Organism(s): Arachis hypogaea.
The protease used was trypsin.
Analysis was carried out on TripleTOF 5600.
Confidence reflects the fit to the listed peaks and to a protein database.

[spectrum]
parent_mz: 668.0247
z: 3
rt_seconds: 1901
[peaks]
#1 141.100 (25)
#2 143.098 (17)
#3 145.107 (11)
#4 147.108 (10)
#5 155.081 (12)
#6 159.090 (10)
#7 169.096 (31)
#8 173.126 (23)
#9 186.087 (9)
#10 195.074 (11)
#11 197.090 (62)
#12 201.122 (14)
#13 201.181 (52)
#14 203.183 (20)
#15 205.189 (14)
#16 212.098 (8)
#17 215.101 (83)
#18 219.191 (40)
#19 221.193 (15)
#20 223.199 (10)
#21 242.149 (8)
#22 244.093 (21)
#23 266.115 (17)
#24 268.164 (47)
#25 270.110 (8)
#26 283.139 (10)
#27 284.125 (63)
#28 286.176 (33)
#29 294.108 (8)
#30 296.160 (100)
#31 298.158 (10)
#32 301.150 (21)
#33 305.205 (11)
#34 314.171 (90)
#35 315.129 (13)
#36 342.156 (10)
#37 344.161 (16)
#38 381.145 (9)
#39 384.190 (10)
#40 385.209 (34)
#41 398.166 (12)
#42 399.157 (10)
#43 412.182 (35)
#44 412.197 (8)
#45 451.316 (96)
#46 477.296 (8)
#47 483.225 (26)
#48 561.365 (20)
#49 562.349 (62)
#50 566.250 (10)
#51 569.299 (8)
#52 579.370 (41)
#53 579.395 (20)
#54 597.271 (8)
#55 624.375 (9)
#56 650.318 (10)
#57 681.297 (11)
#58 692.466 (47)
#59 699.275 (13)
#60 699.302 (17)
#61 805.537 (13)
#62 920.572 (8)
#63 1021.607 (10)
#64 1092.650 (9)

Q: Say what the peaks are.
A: {"internal PA-CO": 141.10, "internal PA": 169.10, "internal TV-CO": 173.13, "internal AN": 186.09, "b2-H2O": 197.09, "internal TV": 201.12, "b2": 215.10, "internal LQ": 242.15, "internal DQ": 244.09, "internal ANP": 283.14, "internal PAD": 284.13, "a3": 286.18, "b3-H2O": 296.16, "internal QAT": 301.15, "b3": 314.17, "internal ADQ": 315.13, "b4": 385.21, "internal NPAD": 398.17, "internal PADQ": 412.18, "y1": 451.32, "y2-H2O": 561.37, "y2-NH3": 562.35, "y2": 579.37, "b7-NH3": 650.32, "y3": 692.47, "y4": 805.54, "y5": 920.57, "y6": 1021.61, "y7": 1092.65}

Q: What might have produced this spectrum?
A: (+42.01)-ATVANPADQATDLLQK(+304.21)
Conf.: very strong

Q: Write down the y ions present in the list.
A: y1, y2, y3, y4, y5, y6 and y7.

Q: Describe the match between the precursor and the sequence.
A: The expected m/z is 668.0301, making the error -8.1 ppm.